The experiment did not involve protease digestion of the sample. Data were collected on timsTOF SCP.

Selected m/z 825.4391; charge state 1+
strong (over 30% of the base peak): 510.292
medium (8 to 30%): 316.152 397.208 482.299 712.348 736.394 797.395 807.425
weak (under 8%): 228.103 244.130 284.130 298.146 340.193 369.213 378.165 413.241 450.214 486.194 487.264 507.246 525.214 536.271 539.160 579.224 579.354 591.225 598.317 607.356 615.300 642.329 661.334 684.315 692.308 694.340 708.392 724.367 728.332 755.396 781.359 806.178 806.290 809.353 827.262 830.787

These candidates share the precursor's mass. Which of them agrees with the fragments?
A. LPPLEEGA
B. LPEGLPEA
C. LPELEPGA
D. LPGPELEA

It is B, LPEGLPEA.

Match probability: 0.99
Ions assigned: 284.130 (int(PEG)); 298.146 (y(3)-H2O); 316.152 (y(3)); 340.193 (b(3)); 369.213 (a(4)); 397.208 (b(4)); 482.299 (a(5)); 510.292 (b(5)); 579.354 (a(6)); 607.356 (b(6)); 615.300 (y(6)); 694.340 (y(7)-H2O); 708.392 (a(7)); 712.348 (y(7)); 736.394 (b(7)); 807.425 (parent-H2O)